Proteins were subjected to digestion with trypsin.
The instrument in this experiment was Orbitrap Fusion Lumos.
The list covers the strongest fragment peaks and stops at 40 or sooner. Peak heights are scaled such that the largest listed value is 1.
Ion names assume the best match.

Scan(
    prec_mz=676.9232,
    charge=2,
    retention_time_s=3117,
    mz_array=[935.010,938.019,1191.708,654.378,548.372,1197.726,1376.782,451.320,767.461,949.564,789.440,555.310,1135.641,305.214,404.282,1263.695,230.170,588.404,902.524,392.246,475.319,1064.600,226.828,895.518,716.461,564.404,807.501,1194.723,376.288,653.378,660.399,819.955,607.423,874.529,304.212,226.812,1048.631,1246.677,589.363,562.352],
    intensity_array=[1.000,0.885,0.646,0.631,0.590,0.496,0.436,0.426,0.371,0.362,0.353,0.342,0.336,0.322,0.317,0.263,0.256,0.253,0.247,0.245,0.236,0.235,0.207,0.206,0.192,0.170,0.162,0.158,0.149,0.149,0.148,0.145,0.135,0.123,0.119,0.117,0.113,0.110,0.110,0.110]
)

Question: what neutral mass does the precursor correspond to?
Subtract 1.00728 from the m/z and multiply the result by 2: 1351.832 Da.

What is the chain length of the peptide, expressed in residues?
Its length is 7 residues.

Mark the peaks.
451.320 is y1 +K(+304.21), 949.564 is y6, 404.282 is b1 +(+304.21)-V, 589.363 is b3 +GQ, 660.399 is b4 +A, 902.524 is b6 +LE, 562.352 is y2-H2O, 874.529 is y5-H2O, 376.288 is a1, 305.214 is intact tag

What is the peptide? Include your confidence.
  (+304.21)-VGQALEK(+304.21) (probable, 90%)
  (+304.21)-VGQAELK(+304.21) (outside chance, 10%)
These differ by one swap of neighbours.

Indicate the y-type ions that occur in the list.
y1 and y6.

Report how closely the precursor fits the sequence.
With a calculated m/z of 676.9233, the error comes to -0.1 ppm.